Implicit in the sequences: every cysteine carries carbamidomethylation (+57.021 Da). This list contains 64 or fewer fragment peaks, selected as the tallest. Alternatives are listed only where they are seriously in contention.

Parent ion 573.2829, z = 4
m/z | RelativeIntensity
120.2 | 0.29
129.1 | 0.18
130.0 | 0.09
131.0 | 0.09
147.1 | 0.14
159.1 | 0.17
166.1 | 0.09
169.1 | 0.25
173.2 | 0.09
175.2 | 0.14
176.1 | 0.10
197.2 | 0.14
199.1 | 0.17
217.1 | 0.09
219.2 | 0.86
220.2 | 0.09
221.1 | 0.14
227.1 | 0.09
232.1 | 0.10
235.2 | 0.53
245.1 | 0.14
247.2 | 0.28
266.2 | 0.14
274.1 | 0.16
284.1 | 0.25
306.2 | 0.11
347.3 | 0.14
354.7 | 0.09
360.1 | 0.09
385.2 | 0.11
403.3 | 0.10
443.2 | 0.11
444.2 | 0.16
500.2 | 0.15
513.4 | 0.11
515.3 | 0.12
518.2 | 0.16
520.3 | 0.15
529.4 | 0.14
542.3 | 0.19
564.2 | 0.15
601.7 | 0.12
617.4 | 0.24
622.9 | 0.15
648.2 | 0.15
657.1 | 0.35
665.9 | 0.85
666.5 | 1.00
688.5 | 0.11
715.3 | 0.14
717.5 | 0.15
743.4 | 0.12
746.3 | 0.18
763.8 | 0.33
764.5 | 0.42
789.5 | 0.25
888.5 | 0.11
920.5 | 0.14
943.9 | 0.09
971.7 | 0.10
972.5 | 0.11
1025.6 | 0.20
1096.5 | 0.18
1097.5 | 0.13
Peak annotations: F immonium = 120.2 | y1-H2O+ = 129.1 | y1+ = 147.1 | a2+ = 219.2 | b2+ = 247.2 | y2-H2O+ = 266.2 | y2+ = 284.1 | y3+ = 385.2 | y9++ = 513.4 | b5+ = 520.3 | b10++ = 529.4 | y11++ = 617.4 | y12-H2O++ = 657.1 | y12++ = 665.9 | y6+ = 688.5 | b7-H2O+ = 746.3 | y14++ = 763.8 | y7+ = 789.5 | y8+ = 888.5 | y9+ = 1025.6 | y10+ = 1096.5 | y10+ iso1 = 1097.5
Best candidate: VFTGDEDPVPHAHVTTTTTHK
Match confidence: 99%
Other contenders: nothing close
PTMs: none; Elemental formula: C100H152N28O34; Error: -0.0 ppm; Intensity explained: 45%; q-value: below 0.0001; Source protein: Serine hydroxymethyltransferase (glyA, A0R2V7); Residues: 271-291; Protein's organism: Mycolicibacterium smegmatis; Measured neutral mass: 2289.102 Da; Residues whose order the peaks leave open: V1-F2, T3-D5, E6-D7, P8-V9

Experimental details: Organism: Mycolicibacterium smegmatis. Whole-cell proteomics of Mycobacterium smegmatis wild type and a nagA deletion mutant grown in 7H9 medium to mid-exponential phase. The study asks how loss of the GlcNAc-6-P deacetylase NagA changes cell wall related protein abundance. Conditions of this sample: material: whole cells; medium: Middlebrook 7H9; time: mid-exponential phase (OD600 0.8); genotype: wild type. Peptides were generated by digestion with trypsin. MS instrument: Orbitrap Fusion. MS2 resolution: low (0.5 m/z tolerance).